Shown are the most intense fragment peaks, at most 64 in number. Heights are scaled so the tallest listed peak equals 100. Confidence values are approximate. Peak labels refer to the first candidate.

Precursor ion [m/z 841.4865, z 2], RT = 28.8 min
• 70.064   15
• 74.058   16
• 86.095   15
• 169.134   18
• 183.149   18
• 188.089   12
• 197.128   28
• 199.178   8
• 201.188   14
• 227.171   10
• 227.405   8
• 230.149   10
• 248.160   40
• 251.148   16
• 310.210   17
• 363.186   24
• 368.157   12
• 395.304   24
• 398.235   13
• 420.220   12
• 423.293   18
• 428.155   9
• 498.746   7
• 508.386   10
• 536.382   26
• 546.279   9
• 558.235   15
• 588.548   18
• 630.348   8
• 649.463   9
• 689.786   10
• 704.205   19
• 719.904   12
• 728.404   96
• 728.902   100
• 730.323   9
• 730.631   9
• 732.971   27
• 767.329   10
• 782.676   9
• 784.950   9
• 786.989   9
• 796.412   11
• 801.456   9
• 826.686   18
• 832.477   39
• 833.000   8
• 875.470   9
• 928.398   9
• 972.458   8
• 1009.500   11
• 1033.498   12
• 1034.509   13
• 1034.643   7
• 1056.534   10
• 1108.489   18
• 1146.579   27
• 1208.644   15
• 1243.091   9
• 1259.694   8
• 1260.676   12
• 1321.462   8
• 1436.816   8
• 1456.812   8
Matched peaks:
728.902  y12(2+)+i
728.404  y12(2+)
248.160  y2
832.477  prec-H2O(2+)
1146.579  y9
536.382  b5
363.186  y3
423.293  b4
310.210  int(LPV)
86.095  imm. L/I
70.064  imm. P
1034.509  y8+i
1033.498  y8
719.904  y12-NH3(2+)
227.171  b2
508.386  a5
230.149  y2-H2O
649.463  b6
784.950  y13(2+)
199.178  a2
1259.694  y10
630.348  y10(2+)
1034.643  b9
Top candidate: LLPVLIHTFWVDTK 0.99
Mods: none
Molecular formula: C83H128N18O19
Matched intensity: 50%
Cleavages seen: 8 of 13
Protein's organism: Equus caballus
Order taken from the database: P3-V4, H7-F9, W10-V11, T13-K14

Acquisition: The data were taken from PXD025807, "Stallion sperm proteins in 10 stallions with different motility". The sample was obtained from Equus caballus. Conditions of this sample: material: spermatozoa; method: reversed-phase UHPLC, positive ESI, Q-TOF, auto MS/MS, label-free. Peptides were generated by digestion with trypsin. Fragmentation was carried out by CID.